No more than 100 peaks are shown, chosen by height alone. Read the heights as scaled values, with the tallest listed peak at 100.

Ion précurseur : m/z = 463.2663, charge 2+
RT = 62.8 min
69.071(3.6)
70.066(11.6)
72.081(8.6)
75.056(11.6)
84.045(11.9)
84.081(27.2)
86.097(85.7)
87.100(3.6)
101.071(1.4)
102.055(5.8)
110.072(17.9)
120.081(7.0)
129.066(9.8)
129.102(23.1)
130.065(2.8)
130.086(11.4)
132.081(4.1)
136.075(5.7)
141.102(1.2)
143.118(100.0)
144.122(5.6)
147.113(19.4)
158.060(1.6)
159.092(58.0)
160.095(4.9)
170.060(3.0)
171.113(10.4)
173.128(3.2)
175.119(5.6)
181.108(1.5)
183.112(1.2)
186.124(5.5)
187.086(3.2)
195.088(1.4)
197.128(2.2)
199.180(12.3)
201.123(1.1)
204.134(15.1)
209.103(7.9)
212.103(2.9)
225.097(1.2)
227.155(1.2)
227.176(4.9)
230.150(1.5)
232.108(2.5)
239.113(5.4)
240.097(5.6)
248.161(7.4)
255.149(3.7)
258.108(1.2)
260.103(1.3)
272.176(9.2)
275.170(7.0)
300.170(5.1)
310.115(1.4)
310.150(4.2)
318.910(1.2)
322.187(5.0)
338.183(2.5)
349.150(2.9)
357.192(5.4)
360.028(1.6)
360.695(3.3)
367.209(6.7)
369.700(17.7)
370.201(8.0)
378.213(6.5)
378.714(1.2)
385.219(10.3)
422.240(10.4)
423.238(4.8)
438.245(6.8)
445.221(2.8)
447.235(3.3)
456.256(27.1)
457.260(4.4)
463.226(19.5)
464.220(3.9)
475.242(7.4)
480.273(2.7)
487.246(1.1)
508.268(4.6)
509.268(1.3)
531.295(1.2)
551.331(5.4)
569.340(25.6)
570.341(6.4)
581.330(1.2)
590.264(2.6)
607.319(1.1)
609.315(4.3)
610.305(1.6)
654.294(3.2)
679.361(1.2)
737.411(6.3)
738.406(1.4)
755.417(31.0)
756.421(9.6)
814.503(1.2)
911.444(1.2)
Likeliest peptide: GIWLAHTK
Est. probability: 0.99
Chemical formula: C44H68N12O10 | Monoisotopic mass: 924.5181 Da | Mass error: -0.1 ppm | Matched intensity: 70% | Cleavages seen: 6 of 7 | From protein: Protein SEY1 (SEY1, Q99287) | Organism: Saccharomyces cerevisiae | Measured neutral mass: 924.518 Da | Stretches of unproven order: G1-I2
Peak labels:
* 84.081 = imm(K-NH3)
* 86.097 = imm(L/I)
* 87.100 = imm(L/I) M+1
* 110.072 = imm(H)
* 129.102 = y_1-H2O
* 130.086 = y_1-NH3
* 143.118 = a_2
* 144.122 = a_2 M+1
* 147.113 = y_1
* 159.092 = imm(W)
* 160.095 = imm(W) M+1
* 171.113 = b_2
* 181.108 = internal AH-CO
* 209.103 = internal AH
* 230.150 = y_2-H2O
* 239.113 = internal HT
* 248.161 = y_2
* 272.176 = internal IW-CO
* 300.170 = internal IW
* 310.150 = internal AHT
* 322.187 = internal LAH
* 357.192 = b_3
* 367.209 = y_3-H2O
* 369.700 = y_6-NH3²⁺
* 370.201 = y_6-NH3²⁺ M+1
* 378.213 = y_6²⁺
* 378.714 = y_6²⁺ M+1
* 385.219 = y_3
* 423.238 = internal LAHT
* 438.245 = y_4-H2O
* 456.256 = y_4
* 457.260 = y_4 M+1
* 508.268 = internal WLAH
* 509.268 = internal WLAH M+1
* 551.331 = y_5-H2O
* 569.340 = y_5
* 570.341 = y_5 M+1
* 737.411 = y_6-H2O
* 755.417 = y_6
* 756.421 = y_6 M+1

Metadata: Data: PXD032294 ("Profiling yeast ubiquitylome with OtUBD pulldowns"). Organism(s): Saccharomyces cerevisiae. Sample details: material: whole cell lysate, affinity pulldown eluate; medium: YPD; time: mid-exponential phase. Proteins were cut into peptides with trypsin. MS/MS acquired on Q Exactive.